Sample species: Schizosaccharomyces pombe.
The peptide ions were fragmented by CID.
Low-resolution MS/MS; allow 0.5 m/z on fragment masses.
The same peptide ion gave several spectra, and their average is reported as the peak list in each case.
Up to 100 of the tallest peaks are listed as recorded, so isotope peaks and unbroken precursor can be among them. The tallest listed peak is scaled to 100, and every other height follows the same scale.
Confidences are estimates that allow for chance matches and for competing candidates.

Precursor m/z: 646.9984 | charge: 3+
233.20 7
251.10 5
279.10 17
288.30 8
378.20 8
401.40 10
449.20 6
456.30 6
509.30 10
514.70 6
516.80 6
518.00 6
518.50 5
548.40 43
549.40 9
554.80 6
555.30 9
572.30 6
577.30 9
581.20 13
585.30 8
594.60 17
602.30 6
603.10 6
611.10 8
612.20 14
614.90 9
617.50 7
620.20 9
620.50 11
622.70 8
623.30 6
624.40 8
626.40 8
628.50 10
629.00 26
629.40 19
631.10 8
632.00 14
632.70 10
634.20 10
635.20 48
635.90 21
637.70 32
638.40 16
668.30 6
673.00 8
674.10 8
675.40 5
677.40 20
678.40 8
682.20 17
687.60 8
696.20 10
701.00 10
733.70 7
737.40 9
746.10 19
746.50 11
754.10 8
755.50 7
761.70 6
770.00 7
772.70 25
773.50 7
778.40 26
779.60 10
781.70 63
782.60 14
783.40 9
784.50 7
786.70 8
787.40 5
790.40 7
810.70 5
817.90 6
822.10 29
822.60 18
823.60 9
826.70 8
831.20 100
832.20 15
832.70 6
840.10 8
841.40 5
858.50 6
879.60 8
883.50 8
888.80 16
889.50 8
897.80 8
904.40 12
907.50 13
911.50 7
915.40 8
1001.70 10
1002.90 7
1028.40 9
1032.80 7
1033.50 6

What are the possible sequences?
YDVAKPTEQETEFIIR (0.99)

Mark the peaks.
251.10 [a_2]; 279.10 [b_2]; 288.30 [y_2]; 378.20 [b_3]; 401.40 [y_3]; 449.20 [b_4]; 516.80 [b_9++]; 548.40 [y_4]; 549.40 [y_4 isotope]; 577.30 [b_5]; 581.20 [b_10++]; 632.00 [b_11++]; 677.40 [y_5]; 678.40 [y_5 isotope]; 682.20 [y_11++]; 746.10 [y_12++]; 770.00 [b_13++]; 778.40 [y_6]; 779.60 [y_6 isotope]; 781.70 [y_13++]; 831.20 [y_14++]; 888.80 [y_15++]; 889.50 [y_7-H2O]; 904.40 [b_8]; 907.50 [y_7]

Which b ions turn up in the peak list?
b2, b3, b4, b5, b8, b9, b10, b11 and b13.

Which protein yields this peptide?
Uncharacterized protein C29A10.17 (SPBC29A10.17, C6Y4C6), residues 99 to 114.